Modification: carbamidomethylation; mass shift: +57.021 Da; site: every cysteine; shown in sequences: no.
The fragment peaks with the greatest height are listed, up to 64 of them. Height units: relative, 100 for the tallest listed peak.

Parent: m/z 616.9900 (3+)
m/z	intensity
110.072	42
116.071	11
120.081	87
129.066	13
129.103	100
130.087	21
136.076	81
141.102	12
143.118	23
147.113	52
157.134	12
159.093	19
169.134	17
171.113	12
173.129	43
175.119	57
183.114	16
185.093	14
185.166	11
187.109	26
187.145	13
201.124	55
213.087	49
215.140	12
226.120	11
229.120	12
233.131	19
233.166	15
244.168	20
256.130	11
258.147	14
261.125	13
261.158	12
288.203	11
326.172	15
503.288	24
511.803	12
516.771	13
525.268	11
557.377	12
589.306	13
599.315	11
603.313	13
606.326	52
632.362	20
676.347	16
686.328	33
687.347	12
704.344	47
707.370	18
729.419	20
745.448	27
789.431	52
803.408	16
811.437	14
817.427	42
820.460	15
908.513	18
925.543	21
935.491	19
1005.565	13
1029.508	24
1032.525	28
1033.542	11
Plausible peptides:
1. RLEMSSLPDLTPTFNK (0.99)
Precursor error: +1.6 ppm | Intensity explained: 42% | Bonds covered: 8 of 15 | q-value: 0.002 | Source protein: Laminin subunit beta-3 (LAMB3, Q13751) | Protein positions: 771-786 | Observed mass: 1847.948 Da | Termini: one end was not made by the enzyme
Marked peaks:
y1 147.113
y2 261.158
y5 606.326
y6 707.370
y7 820.460
y8 935.491
y9 1032.525
y9++ 516.771
b6 704.344
b7 817.427
b9 1029.508
y1-H2O 129.103
y1-NH3 130.087
y5-NH3 589.306
b6-H2O 686.328
a6 676.347
a7 789.431
internal LPD 326.172
imm. F 120.081

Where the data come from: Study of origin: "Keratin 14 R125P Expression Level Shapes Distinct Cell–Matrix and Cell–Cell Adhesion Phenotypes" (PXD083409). The sample material stems from Homo sapiens. Recorded for this sample: material: integrin adhesion complexes from keratinocytes; time: 72 h culture; extract: DTBP-crosslinked integrin adhesion complex isolation, in-gel trypsin digestion. Proteolysis was carried out with trypsin. What were the spectra measured on? Q Exactive HF.